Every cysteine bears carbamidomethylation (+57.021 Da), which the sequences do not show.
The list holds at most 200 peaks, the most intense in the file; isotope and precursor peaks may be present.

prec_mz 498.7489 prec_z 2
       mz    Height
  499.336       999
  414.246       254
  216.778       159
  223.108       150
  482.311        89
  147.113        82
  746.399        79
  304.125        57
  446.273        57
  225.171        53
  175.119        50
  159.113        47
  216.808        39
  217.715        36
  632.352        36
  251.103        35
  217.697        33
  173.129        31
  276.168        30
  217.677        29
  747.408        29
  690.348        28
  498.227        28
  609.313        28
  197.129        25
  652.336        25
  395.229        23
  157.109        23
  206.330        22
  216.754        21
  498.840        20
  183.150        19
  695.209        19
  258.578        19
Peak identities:
* 175.119 = y1 +R
* 276.168 = y2 +T
* 446.273 = y4 +AV
* 632.352 = y5 +W
* 746.399 = y6 +N
* 251.103 = b2 +SY
* 157.109 = y1-18
* 223.108 = a2
* 747.408 = y6 13C
Likeliest peptide: SYNWAVTR (0.99)
Modified residues: none
Calculated mass: 995.4825 Da
Error: +0.8 ppm
Bonds covered: 5 of 7
Protein: Small ribosomal subunit protein mS26 (MRPS26, Q3SZ86)
Position in protein: 186-193

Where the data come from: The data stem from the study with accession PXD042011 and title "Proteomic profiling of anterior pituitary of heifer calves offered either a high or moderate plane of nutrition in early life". The sample material stems from Bos taurus. The study asks how an enhanced plane of nutrition in early life affects the anterior pituitary proteome of heifer calves. Calves were fed a high or moderate plane of nutrition from 3 to 21 weeks of age. Anterior pituitary tissue was then harvested for label-free proteomics. Experimental condition: material: anterior pituitary; time: 21 weeks of age. Enzymatic digestion was performed using trypsin. The fragmentation method was HCD, and the measurements were made on Q Exactive HF.